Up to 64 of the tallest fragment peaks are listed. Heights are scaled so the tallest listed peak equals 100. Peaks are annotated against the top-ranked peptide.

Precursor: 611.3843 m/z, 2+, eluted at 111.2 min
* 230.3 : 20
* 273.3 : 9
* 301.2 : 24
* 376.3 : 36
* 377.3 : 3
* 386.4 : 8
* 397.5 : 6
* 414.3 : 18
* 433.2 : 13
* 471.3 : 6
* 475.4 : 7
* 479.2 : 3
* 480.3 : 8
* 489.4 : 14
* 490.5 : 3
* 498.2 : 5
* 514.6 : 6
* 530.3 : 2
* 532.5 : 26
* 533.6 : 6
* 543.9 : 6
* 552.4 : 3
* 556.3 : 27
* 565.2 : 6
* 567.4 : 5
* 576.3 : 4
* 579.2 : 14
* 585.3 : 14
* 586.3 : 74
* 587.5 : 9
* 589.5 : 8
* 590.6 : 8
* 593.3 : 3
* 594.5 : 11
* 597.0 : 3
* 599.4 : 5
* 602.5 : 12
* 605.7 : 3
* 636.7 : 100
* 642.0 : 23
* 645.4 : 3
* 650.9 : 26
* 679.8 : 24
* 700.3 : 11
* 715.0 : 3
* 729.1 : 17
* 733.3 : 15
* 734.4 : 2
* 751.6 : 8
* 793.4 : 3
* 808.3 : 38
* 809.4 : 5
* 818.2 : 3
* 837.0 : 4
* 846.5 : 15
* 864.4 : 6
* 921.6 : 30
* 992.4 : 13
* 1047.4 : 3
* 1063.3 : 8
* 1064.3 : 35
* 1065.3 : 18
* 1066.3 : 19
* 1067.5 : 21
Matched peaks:
586.3,b4
808.3,y5
376.3,y1
921.6,y6
301.2,b1
414.3,b2
846.5,b6
733.3,b5
489.4,y2
602.5,p-18^2+
273.3,a1
587.5,b4 isotope
751.6,y4
386.4,a2
471.3,b3
809.4,y5 isotope
377.3,y1 isotope
490.5,y2 isotope
Peptide call: (tmt)-AIGDFLK(tmt)
ID confidence: firm, 99%
Other contenders: none
Elemental formula: C52[13C]8H98N10[15N]2O14; Monoisotopic mass: 1220.7535 Da; Precursor mass error: +0.5 ppm; Matched intensity: 37%; Bonds covered: 6 of 6; Residues whose order the peaks leave open: none

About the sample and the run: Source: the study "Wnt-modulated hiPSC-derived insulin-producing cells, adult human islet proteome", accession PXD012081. Species sampled: Homo sapiens. Sample conditions: run type: fraction series; material: hiPSC-derived pancreatic endocrine cells and adult pancreatic islets (mixed in TMT pool); extract: basic pH reversed-phase peptide fraction. Digestion of the proteins employed trypsin. The mass spectrometer used was Orbitrap Fusion, with CID as the fragmentation method. Low-resolution MS/MS; allow 0.5 m/z on fragment masses.